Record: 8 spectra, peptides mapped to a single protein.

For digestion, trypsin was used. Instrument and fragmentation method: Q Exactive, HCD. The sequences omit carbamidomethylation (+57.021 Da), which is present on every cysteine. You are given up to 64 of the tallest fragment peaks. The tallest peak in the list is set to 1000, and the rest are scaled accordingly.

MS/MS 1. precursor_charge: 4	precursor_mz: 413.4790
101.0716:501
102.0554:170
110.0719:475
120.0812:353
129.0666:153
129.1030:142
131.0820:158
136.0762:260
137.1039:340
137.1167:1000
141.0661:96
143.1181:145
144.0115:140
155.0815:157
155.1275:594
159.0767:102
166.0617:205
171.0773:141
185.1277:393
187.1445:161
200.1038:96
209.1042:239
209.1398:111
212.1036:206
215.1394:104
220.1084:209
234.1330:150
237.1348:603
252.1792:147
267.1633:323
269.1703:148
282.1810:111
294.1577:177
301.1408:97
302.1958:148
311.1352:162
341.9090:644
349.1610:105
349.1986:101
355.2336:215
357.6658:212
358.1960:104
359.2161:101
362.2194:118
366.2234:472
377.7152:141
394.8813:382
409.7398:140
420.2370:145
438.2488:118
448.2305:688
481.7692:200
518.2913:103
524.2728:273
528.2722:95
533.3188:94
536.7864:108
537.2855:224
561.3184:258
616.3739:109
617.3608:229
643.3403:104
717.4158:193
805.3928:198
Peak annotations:
155.1275: y(1)
269.1703: y(2)
366.2234: y(3)
616.3739: y(5)
717.4158: y(6)
359.2161: y(6)++
409.7398: y(7)++
438.2488: y(8)++
481.7692: y(9)++
237.1348: b(2)
294.1577: b(3)
448.2305: b(5)
561.3184: b(6)
643.3403: b(13)++
137.1167: y(1)-H2O
349.1986: y(3)-NH3
536.7864: y(10)-H2O++
537.2855: y(10)-NH3++
209.1398: a(2)
420.2370: a(5)
533.3188: a(6)
212.1036: int GPG
349.1610: int HGPG
101.0716: immonium Q
110.0719: immonium H
Likeliest peptide: VHGPGIQSGTTNK[Label:13C(6)15N(2)]PNK[Label:13C(6)15N(2)] - 0.99

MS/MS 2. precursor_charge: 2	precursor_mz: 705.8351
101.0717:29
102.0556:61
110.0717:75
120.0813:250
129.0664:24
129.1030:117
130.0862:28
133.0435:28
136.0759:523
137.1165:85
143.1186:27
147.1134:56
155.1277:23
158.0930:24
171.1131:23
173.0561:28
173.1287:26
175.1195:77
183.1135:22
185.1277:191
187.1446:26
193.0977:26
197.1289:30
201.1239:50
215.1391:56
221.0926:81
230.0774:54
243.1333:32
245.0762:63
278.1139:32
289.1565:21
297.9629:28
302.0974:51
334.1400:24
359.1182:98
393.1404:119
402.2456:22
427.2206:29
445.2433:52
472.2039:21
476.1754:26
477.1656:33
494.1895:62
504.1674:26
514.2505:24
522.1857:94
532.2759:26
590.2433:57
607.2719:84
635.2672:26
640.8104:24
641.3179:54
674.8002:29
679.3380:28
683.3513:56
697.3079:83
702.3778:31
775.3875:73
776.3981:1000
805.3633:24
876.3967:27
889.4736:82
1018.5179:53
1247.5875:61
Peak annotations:
185.1277: y(1)
445.2433: y(3)
532.2759: y(4)
679.3380: y(5)
776.3981: y(6)
889.4736: y(7)
1018.5179: y(8)
1247.5875: y(11)
221.0926: b(2)
278.1139: b(3)
393.1404: b(4)
522.1857: b(5)
635.2672: b(6)
504.1674: b(5)-H2O
193.0977: a(2)
494.1895: a(5)
607.2719: a(6)
173.0561: int GD
215.1391: int EI-CO
230.0774: int GGD
243.1333: int EI
245.0762: int DE
302.0974: int GDE
359.1182: int GGDE
102.0556: immonium E
120.0813: immonium F
136.0759: immonium Y
Likeliest peptide: YGGDEIPFSPYR[Label:13C(6)15N(4)] - 0.99

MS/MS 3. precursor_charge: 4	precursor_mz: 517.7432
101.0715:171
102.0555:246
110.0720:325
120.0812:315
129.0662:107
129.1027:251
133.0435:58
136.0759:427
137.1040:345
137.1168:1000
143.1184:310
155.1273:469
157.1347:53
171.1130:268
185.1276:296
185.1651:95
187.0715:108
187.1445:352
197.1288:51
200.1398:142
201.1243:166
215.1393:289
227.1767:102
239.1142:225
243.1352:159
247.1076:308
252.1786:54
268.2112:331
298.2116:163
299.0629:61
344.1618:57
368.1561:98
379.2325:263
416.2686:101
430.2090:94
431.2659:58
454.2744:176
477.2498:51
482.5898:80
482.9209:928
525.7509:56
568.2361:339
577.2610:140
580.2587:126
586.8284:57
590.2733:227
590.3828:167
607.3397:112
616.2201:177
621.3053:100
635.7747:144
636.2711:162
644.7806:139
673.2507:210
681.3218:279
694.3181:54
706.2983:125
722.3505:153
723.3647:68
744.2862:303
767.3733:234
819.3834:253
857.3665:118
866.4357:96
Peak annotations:
185.1276: y(1)
298.2116: y(2)
621.3053: y(4)
722.3505: y(5)
430.2090: y(6)++
580.2587: y(9)++
644.7806: y(10)++
694.3181: y(11)++
239.1142: b(2)
368.1561: b(3)
568.2361: b(5)
681.3218: b(6)
635.7747: y(10)-H2O++
636.2711: y(10)-NH3++
102.0555: immonium E
110.0720: immonium H
133.0435: immonium C(cam)
136.0759: immonium Y
Likeliest peptide: THEAEIVEGENHTYCIR[Label:13C(6)15N(4)] - 0.99

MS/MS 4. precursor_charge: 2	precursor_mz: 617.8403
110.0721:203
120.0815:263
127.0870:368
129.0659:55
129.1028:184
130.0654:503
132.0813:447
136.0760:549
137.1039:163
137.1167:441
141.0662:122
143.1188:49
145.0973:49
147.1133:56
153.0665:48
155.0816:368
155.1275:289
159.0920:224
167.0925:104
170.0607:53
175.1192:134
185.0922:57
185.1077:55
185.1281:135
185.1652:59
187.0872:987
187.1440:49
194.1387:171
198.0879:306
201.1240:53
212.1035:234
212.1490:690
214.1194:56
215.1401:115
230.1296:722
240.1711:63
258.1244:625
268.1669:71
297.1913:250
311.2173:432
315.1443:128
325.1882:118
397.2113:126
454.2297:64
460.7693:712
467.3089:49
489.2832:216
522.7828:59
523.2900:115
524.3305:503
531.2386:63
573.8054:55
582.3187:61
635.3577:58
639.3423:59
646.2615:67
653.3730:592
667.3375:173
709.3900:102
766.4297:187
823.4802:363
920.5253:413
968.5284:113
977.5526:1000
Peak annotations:
155.1275: y(1)
212.1490: y(2)
311.2173: y(3)
467.3089: y(5)
524.3305: y(6)
653.3730: y(7)
823.4802: y(9)
920.5253: y(10)
460.7693: y(10)++
977.5526: y(11)
489.2832: y(11)++
582.3187: y(12)++
258.1244: b(2)
315.1443: b(3)
137.1167: y(1)-H2O
194.1387: y(2)-H2O
635.3577: y(7)-H2O
573.8054: y(12)-NH3++
230.1296: a(2)
127.0870: int GP-CO
155.0816: int GP
212.1035: int GPG
214.1194: int GGV
268.1669: int PGL
325.1882: int GPGL
397.2113: int PGLE
454.2297: int PGLEG
159.0920: immonium W
Likeliest peptide: AWGPGLEGGVVGK[Label:13C(6)15N(2)] - 0.99

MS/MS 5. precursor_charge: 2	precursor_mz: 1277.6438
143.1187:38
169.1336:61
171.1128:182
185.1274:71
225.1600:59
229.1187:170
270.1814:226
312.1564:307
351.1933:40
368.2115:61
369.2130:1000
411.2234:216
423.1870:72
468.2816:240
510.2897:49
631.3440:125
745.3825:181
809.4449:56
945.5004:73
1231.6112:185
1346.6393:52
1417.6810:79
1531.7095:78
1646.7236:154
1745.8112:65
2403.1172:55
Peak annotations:
185.1274: y(1)
369.2130: y(3)
468.2816: y(4)
631.3440: y(5)
745.3825: y(6)
945.5004: y(8)
1231.6112: y(11)
1346.6393: y(12)
1417.6810: y(13)
1531.7095: y(14)
1745.8112: y(16)
171.1128: b(2)
270.1814: b(3)
809.4449: b(8)
143.1187: a(2)
229.1187: int VE
312.1564: int PVD
411.2234: int PVDV
510.2897: int PVDVV
Likeliest peptide: GLVEPVDVVDNADGTQTVNYVPSR[Label:13C(6)15N(4)] - 0.99

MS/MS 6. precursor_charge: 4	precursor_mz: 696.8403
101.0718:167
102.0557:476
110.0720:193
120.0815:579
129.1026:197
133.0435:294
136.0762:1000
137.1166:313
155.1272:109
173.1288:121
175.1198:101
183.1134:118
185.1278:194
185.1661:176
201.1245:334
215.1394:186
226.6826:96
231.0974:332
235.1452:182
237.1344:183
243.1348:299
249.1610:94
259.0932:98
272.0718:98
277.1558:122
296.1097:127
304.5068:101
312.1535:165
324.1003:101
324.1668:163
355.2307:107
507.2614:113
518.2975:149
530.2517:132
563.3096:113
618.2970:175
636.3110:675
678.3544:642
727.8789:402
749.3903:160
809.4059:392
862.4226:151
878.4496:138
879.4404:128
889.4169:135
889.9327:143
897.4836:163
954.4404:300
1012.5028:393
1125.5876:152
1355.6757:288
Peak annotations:
185.1278: y(1)
355.2307: y(3)
518.2975: y(4)
897.4836: y(7)
1012.5028: y(8)
1125.5876: y(9)
563.3096: y(9)++
1355.6757: y(11)
678.3544: y(11)++
727.8789: y(12)++
809.4059: y(13)++
889.4169: y(14)++
237.1344: b(2)
324.1668: b(3)
636.3110: b(7)
749.3903: b(8)
878.4496: b(9)
618.2970: b(7)-H2O
173.1288: int VT-CO
183.1134: int VT-H2O
201.1245: int VT
215.1394: int LE-CO
231.0974: int TE
243.1348: int LE
259.0932: int EE
324.1003: int CY
101.0718: immonium Q
102.0557: immonium E
110.0720: immonium H
133.0435: immonium C(cam)
136.0762: immonium Y
Likeliest peptide: VHSPSGALEECYVTEIDQDK[Label:13C(6)15N(2)]YAVR[Label:13C(6)15N(4)] - 0.99

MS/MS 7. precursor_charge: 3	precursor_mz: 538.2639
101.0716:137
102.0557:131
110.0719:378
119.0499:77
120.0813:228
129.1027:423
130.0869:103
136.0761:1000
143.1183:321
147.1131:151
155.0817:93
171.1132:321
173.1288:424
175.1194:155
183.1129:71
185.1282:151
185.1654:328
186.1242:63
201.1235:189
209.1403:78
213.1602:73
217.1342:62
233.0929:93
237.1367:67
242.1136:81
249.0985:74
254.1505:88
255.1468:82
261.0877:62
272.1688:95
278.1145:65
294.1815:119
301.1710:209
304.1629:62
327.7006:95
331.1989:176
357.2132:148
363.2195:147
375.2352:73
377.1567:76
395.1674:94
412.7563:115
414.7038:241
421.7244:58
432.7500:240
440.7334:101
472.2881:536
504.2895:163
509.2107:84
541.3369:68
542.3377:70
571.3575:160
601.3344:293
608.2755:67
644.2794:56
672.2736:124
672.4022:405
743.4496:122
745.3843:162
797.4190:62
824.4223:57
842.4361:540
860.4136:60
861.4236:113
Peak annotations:
185.1282: y(1)
357.2132: y(3)
601.3344: y(5)
301.1710: y(5)++
745.3843: y(7)
842.4361: y(8)
421.7244: y(8)++
278.1145: b(2)
672.2736: b(5)
824.4223: y(8)-H2O
261.0877: b(2)-NH3
644.2794: a(5)
242.1136: int PGS
254.1505: int VPG
377.1567: int EQH-H2O
395.1674: int EQH
509.2107: int NEQH
101.0716: immonium Q
102.0557: immonium E
110.0719: immonium H
120.0813: immonium F
136.0761: immonium Y
Likeliest peptide: YNEQHVPGSPFTAR[Label:13C(6)15N(4)] - 0.99

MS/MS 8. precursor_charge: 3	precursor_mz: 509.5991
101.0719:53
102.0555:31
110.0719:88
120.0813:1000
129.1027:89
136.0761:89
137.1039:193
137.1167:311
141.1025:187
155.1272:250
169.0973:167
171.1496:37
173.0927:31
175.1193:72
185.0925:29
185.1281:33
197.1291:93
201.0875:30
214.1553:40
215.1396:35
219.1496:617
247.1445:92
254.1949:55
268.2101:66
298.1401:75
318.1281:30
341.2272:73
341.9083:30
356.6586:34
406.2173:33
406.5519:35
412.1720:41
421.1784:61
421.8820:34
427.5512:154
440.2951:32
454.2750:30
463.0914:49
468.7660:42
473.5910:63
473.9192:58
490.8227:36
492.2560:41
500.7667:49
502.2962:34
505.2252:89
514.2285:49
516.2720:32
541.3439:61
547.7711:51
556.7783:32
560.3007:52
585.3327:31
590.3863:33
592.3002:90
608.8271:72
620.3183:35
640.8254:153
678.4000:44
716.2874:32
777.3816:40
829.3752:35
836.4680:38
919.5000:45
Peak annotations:
155.1272: y(1)
254.1949: y(2)
341.2272: y(3)
440.2951: y(4)
541.3439: y(5)
678.4000: y(6)
836.4680: y(8)
492.2560: y(9)++
556.7783: y(10)++
592.3002: y(11)++
640.8254: y(12)++
427.5512: y(12)+++
247.1445: b(2)
137.1167: y(1)-H2O
547.7711: y(10)-H2O++
560.3007: y(11)-CH4SO++
608.8271: y(12)-CH4SO++
219.1496: a(2)
141.1025: int PA-CO
169.0973: int PA
173.0927: int AE-CO
197.1291: int VP
201.0875: int AE
298.1401: int PAE
102.0555: immonium E
110.0719: immonium H
120.0813: immonium F
Likeliest peptide: FVPAEM[Oxidation]GTHTVSVK[Label:13C(6)15N(2)] - 0.99

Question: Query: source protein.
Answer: Filamin-A (FLNA, P21333, Homo sapiens).